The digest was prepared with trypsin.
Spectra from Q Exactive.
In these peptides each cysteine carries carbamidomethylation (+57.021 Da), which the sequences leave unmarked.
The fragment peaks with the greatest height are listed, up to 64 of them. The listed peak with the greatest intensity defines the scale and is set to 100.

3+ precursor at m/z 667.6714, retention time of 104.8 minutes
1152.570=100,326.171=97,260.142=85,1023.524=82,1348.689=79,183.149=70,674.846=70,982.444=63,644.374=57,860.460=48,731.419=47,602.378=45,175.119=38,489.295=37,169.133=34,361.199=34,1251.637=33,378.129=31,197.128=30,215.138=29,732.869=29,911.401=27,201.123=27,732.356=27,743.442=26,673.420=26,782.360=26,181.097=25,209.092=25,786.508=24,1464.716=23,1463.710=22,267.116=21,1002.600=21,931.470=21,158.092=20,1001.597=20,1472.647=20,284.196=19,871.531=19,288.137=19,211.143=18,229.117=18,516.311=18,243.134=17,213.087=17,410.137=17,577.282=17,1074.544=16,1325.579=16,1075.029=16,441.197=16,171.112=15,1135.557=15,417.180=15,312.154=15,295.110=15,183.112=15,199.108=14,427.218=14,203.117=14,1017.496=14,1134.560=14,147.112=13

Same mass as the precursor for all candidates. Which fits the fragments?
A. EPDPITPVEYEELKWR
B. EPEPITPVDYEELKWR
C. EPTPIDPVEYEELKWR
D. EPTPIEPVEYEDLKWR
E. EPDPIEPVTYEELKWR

Pick C, EPTPIDPVEYEELKWR.

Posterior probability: 99%
Identified fragments: 158.092: y1-NH3, 175.119: y1, 199.108: a2, 209.092: b2-H2O, 312.154: int DPV, 326.171: int PID, 361.199: y2, 427.218: int TPID, 441.197: int DPVE, 489.295: y3, 602.378: y4, 674.846: y10²⁺, 731.419: y5, 732.356: y11²⁺, 860.460: y6, 1023.524: y7, 1134.560: y8-H2O, 1135.557: y8-H2O M+1, 1152.570: y8, 1251.637: y9, 1348.689: y10, 1463.710: y11, 1464.716: y11 M+1